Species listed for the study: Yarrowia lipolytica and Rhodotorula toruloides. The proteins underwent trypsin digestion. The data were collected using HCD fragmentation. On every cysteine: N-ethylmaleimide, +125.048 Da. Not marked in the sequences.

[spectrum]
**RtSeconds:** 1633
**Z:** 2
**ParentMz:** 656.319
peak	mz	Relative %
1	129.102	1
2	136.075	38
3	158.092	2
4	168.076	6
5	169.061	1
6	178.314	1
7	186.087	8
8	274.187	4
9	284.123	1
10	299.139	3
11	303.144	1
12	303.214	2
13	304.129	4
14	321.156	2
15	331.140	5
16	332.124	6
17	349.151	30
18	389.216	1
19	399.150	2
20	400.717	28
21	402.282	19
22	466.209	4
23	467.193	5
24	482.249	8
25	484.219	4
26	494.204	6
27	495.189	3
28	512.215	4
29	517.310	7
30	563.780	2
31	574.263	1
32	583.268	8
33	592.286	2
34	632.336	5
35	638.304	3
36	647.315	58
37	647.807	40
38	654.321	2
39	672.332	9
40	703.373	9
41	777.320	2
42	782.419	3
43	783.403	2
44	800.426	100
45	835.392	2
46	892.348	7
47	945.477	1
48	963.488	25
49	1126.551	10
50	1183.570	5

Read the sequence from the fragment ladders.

Since the precursor at m/z 656.319 has charge 2+, its neutral mass is 1310.623 Da.

Series: y; read from: C-terminus; start: water plus a proton (19.018):
y2 303.214: +284.196 = a gap that could be K + R
y3 402.282: +99.068 = V
y4 517.310: +115.028 = D
y5 632.336: +115.026 = D
y6 703.373: +71.037 = A
y7 800.426: +97.053 = P
y8 963.488: +163.062 = Y
y9 1126.551: +163.063 = Y
y10 1183.570: +57.019 = G
Whole peptide (MH+) minus the last y ion: 128.06 = Q

Start at 1.007 (a proton) and follow the b series from the N-terminus:
b2 186.087: +185.080 = a gap that could be A + N, or G + Q
b3 349.151: +163.064 = Y
b4 512.215: +163.064 = Y

These singly charged ions give only part of the sequence: QGYYPADDV[gap 284.196].

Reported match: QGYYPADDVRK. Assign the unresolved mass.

- RK: calculated 284.196, observed 284.196
Total: 1310.626 Da calculated, 1310.623 Da from the precursor.

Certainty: very strong
Identified fragments: y1-H2O 129.102, immonium Y 136.075, a2 158.092, b2-H2O 168.076, b2-NH3 169.061, b2 186.087, int(PAD) 284.123, y2 303.214, a3 321.156, b3-H2O 331.140, b3-NH3 332.124, b3 349.151, int(PADD) 399.150, y7++ 400.717, y3 402.282, y8++ 482.249, a4 484.219, b4-H2O 494.204, b4-NH3 495.189, b4 512.215, y4 517.310, y9++ 563.780, b10-H2O++ 574.263, b10++ 583.268, y10++ 592.286, y5 632.336, prec-H2O++ 647.315, prec-NH3++ 647.807, int(PADDVR) 654.321, y6 703.373, b7-H2O 777.320, y7-H2O 782.419, y7-NH3 783.403, y7 800.426, b8-H2O 892.348, y8-H2O 945.477, y8 963.488, y9 1126.551, y10 1183.570